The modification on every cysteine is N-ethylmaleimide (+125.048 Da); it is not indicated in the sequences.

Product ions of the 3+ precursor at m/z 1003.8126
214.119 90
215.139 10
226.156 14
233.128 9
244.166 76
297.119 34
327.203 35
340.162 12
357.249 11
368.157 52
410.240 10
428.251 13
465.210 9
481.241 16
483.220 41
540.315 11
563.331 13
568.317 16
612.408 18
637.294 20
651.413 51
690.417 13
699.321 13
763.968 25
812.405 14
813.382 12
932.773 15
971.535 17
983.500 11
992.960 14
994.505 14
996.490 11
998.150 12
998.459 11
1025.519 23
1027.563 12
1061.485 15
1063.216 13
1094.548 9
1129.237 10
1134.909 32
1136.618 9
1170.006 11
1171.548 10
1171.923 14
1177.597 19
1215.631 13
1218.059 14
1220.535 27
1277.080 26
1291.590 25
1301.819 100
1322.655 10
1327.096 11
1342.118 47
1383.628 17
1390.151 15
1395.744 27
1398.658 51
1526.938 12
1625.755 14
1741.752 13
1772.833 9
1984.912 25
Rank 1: NVLTFNAQHPDFPCSADQLEHYIPK
Match confidence: 0.90
Modifications: only the fixed ones | Formula: C136H197N35O41S | Calculated mass: 3008.4127 Da | Error: +1.1 ppm | Intensity explained: 41% | Cleavages seen: 11 of 24 | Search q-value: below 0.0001 | Source protein: Dynein heavy chain, cytoplasmic (Dhc64C, P37276) | Protein positions: 2453-2477 | Organism: Drosophila melanogaster
What each peak is:
b2	214.119
y2-H2O	226.156
y2	244.166
b3	327.203
y3	357.249
b4-H2O	410.240
b4	428.251
y13++	813.382
y23+++	932.773
y16++	992.960
b9	1025.519
y8	1027.563
y17++	1061.485
y20++	1218.059
y21++	1291.590
b22++	1327.096
y22++	1342.118
b23++	1383.628
y23-NH3++	1390.151
y23++	1398.658
y13	1625.755
y14	1772.833
y16	1984.912

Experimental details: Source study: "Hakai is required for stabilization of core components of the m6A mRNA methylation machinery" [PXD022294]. Sample source (organism): Drosophila melanogaster. Experimental condition: strain: S2R+; material: cells; genotype: control knockdown (lacZ dsRNA). The protease used was trypsin. Acquisition details: instrument Q Exactive Plus, fragmentation HCD.